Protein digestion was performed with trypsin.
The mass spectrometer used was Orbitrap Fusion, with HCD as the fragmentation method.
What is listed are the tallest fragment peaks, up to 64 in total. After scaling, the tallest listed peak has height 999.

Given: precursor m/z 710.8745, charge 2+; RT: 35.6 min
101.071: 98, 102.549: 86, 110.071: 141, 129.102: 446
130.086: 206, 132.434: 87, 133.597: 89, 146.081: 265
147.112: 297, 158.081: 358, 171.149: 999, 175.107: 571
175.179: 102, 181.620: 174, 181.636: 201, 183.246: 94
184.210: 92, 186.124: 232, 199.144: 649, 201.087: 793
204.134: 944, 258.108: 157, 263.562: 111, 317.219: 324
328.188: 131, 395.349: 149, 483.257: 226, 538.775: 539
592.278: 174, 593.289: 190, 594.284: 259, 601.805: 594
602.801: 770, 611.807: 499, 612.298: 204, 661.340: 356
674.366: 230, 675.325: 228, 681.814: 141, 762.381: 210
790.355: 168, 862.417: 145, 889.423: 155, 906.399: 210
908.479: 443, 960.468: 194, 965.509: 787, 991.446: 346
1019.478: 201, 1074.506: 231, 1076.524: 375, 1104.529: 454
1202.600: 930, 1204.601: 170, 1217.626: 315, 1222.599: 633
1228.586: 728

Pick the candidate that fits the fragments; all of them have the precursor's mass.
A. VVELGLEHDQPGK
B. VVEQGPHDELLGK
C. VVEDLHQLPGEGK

B, which is VVEQGPHDELLGK. The b and y ion matches total 8 for A, 16 for B and 8 for C.

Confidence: near certain
Fragment matches: 101.071 -> Imm-Q | 110.071 -> Imm-H | 129.102 -> y1-H2O | 130.086 -> y1-NH3 | 147.112 -> y1 | 171.149 -> a2 | 186.124 -> y2-H2O | 199.144 -> b2 | 204.134 -> y2 | 258.108 -> EQ internal | 317.219 -> y3 | 328.188 -> b3 | 483.257 -> y9^2 | 538.775 -> y10-NH3^2 | 593.289 -> b6-NH3 | 602.801 -> y11-H2O^2 | 611.807 -> y11^2 | 661.340 -> y12^2 | 674.366 -> y6 | 862.417 -> b8 | 908.479 -> y8 | 965.509 -> y9 | 991.446 -> b9 | 1076.524 -> y10-NH3 | 1104.529 -> b10 | 1204.601 -> y11-H2O | 1217.626 -> b11 | 1222.599 -> y11